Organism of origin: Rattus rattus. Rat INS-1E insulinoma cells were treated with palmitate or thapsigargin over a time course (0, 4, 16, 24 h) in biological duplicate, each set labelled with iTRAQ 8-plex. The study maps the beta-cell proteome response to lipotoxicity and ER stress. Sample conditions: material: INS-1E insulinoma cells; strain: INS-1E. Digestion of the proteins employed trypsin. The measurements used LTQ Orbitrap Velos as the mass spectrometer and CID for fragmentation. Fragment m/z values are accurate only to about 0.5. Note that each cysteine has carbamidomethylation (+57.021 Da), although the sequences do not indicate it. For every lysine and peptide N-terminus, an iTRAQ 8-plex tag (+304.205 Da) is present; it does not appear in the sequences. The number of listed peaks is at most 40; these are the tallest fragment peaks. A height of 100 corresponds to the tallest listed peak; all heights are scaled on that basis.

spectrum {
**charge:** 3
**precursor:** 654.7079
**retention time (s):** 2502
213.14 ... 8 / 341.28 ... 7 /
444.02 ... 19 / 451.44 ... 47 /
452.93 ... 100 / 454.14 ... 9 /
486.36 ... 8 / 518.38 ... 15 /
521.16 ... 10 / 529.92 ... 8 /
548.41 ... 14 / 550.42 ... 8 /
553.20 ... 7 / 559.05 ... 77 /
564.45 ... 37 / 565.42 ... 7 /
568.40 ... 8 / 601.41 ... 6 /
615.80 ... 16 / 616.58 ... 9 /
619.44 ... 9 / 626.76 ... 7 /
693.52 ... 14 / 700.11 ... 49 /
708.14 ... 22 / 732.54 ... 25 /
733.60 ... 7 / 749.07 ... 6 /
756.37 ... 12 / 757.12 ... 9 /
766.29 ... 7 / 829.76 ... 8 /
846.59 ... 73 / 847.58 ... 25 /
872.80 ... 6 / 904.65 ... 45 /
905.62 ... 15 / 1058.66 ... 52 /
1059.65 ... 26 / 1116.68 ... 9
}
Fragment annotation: 451.44 -> y1+ | 452.93 -> y5++ | 518.38 -> b2+ | 521.16 -> b7-H2O++ | 529.92 -> b7++ | 559.05 -> y7++ | 564.45 -> y2+ | 565.42 -> y2+ iso1 | 601.41 -> b3-H2O+ | 615.80 -> y8++ | 619.44 -> b3+ | 693.52 -> y3+ | 700.11 -> b10++ | 732.54 -> b4+ | 733.60 -> b4+ iso1 | 756.37 -> b11++ | 846.59 -> b5+ | 847.58 -> b5+ iso1 | 904.65 -> y5+ | 905.62 -> y5+ iso1 | 1058.66 -> b7+ | 1059.65 -> b7+ iso1 | 1116.68 -> y7+
Suggested sequence: NVTLNPDPNEIK
Confidence in the match: secure
Lower-ranked matches: n/a
PTMs: only the fixed ones
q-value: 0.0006
Source protein: Isopentenyl-diphosphate Delta-isomerase 1 (Idi1, O35760)
Location: 158-169
Observed mass: 1961.102 Da